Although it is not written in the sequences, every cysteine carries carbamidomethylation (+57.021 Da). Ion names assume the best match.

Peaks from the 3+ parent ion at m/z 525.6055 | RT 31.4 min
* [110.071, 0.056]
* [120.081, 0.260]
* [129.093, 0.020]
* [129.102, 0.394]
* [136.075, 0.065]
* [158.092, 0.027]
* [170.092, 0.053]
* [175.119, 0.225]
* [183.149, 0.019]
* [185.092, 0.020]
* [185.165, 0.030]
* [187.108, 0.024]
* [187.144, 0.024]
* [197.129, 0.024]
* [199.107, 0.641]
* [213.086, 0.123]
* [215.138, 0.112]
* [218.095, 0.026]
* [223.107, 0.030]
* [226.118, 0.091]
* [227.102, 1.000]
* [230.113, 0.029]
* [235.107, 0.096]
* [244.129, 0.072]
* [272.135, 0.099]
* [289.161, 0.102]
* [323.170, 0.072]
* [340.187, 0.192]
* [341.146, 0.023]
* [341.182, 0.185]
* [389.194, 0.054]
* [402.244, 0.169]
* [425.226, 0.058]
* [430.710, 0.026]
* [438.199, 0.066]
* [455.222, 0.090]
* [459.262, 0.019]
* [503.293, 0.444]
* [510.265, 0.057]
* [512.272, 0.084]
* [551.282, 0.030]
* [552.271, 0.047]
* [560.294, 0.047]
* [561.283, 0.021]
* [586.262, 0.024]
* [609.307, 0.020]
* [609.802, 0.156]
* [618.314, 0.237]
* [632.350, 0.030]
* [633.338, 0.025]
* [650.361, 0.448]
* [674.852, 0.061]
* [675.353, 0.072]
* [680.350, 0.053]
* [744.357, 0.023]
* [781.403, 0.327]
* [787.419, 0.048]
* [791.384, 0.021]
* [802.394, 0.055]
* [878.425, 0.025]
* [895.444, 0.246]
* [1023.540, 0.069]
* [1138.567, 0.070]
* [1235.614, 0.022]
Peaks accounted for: 175.119 [y1 +R], 289.161 [y2 +N], 402.244 [y3 +I], 503.293 [y4 +T], 650.361 [y5 +F], 781.403 [y6 +M], 895.444 [y7 +N], 1023.540 [y8 +K], 512.272 [y8^2], 1138.567 [y9 +D], 1235.614 [y10 +P], 618.314 [y10^2], 674.852 [y11^2 +L], 227.102 [b2 +PE], 340.187 [b3 +L], 552.271 [b5 +PD], 158.092 [y1-NH3], 272.135 [y2-NH3], 632.350 [y5-H2O], 633.338 [y5-NH3], 878.425 [y7-NH3], 609.307 [y10-H2O^2], 609.802 [y10-NH3^2], 389.194 [b7-NH3^2], 199.107 [a2], 185.092 [int. PD-CO], 187.144 [int. TI-CO], 197.129 [int. TI-H2O], 213.086 [int. PD], 215.138 [int. TI], 244.129 [int. DK], 341.182 [int. PDK], 455.222 [int. PDKN], 586.262 [int. PDKNM], 120.081 [immonium F], 675.353 [y11^2 M+1]
Interpretation: PELPDKNMFTINR
Match confidence: secure
Modifications: none
Elemental formula: C69H111N19O21S
Theoretical neutral mass: 1573.7923 Da
Mass error: +1.5 ppm
Bond coverage: 11 of 12
Taxon: Homo sapiens
Observed mass: 1573.795 Da
Order not shown by the fragments: P1-E2

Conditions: In terms of species, the sample is from Homo sapiens. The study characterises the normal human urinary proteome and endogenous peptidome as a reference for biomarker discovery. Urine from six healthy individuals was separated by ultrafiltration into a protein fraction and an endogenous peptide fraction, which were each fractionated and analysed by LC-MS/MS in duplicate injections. Experimental condition: material: urine; clinical group: healthy; extract: protein fraction (ultrafiltration retentate, digested); fraction: fraction 6; method: LC-MS/MS, Q Exactive. Which fragmentation method? HCD.